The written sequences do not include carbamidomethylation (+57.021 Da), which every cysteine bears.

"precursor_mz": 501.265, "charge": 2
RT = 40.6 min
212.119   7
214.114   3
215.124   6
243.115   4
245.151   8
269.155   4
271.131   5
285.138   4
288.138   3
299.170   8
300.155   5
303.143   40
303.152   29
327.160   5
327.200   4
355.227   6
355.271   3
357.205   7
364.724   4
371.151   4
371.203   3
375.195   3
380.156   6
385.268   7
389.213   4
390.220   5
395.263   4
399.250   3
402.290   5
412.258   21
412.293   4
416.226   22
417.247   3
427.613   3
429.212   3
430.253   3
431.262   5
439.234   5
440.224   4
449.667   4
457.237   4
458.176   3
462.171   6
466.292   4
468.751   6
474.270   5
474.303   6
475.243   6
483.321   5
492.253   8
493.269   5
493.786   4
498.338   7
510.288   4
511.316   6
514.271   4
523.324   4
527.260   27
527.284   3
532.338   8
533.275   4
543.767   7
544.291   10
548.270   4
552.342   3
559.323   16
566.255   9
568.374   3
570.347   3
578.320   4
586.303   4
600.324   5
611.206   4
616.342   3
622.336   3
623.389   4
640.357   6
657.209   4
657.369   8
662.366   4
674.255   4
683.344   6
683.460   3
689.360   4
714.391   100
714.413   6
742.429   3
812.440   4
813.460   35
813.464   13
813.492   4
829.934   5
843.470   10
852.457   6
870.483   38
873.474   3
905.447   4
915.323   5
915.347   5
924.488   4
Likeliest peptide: MGVGLQLFH
Conf.: 99%
Lower-ranked matches: none in contention
Modifications: none | Bond coverage: 7 of 8 | From protein: Phosphoenolpyruvate carboxylase (ppc, Q9A871) | Protein positions: 603-611 | Species: Caulobacter vibrioides | Neutral mass: 1000.515 Da | Termini: one end was not made by the enzyme
Peak assignments:
| m/z | ion |
|---|---|
| 303.143 | y2+ |
| 416.226 | y3+ |
| 544.291 | y4+ |
| 657.369 | y5+ |
| 714.391 | y6+ |
| 813.460 | y7+ |
| 870.483 | y8+ |
| 288.138 | b3+ |
| 586.303 | b6+ |
| 527.260 | y4-NH3+ |
| 492.253 | prec-H2O++ |
| 299.170 | internal GLQ |
| 327.200 | internal GVGL |

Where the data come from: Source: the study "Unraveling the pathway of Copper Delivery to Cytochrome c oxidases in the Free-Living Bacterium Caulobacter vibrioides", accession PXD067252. The material is from Caulobacter vibrioides NA1000. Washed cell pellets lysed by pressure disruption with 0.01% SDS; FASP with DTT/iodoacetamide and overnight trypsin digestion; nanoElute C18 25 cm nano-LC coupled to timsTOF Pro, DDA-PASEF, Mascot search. Cleaved with trypsin. Source instrument: timsTOF Pro.